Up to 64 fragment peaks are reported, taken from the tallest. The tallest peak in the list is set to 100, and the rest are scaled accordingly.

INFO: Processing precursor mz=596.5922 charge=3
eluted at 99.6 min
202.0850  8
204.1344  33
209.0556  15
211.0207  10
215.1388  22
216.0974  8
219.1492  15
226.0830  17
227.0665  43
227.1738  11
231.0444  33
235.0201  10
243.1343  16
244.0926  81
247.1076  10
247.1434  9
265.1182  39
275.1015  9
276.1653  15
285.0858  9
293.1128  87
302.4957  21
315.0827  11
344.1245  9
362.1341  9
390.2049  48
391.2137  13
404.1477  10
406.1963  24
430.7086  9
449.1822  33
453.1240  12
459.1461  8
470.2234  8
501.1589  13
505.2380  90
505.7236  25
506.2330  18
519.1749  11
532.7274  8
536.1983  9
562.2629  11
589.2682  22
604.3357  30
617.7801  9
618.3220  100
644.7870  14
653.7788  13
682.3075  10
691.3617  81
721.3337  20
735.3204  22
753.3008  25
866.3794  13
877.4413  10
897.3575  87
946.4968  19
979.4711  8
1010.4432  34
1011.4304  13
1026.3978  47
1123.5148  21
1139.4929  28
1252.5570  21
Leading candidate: DQYELLC(+305.07)LDNTR, 90%
Modifications: glutathionylation on C7; Calculated monoisotopic mass: 1786.7502 Da; Mass error: +2.6 ppm; Matched intensity: 36%; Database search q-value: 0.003; Organism: Homo sapiens; Observed mass: 1786.755 Da; Order taken from the database: D1-Q2, Y3-E4, T11-R12
Peaks accounted for: a2 216.0974 | b2-H2O 226.0830 | b2-NH3 227.0665 | b2 244.0926 | y2 276.1653 | y3 390.2049 | internal YEL 406.1963 | y4 505.2380 | b4-NH3 519.1749 | b4 536.1983 | y8-H2O++ 617.7801 | y5 618.3220 | y9-H2O++ 682.3075 | y6 1026.3978 | y7 1139.4929 | y8 1252.5570

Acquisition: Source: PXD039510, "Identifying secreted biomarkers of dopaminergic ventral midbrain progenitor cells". Biological source: Homo sapiens. Recorded for this sample: method: label-free LC-MS/MS, Q Exactive HF-X. The digest was prepared with trypsin. Acquired with HCD fragmentation.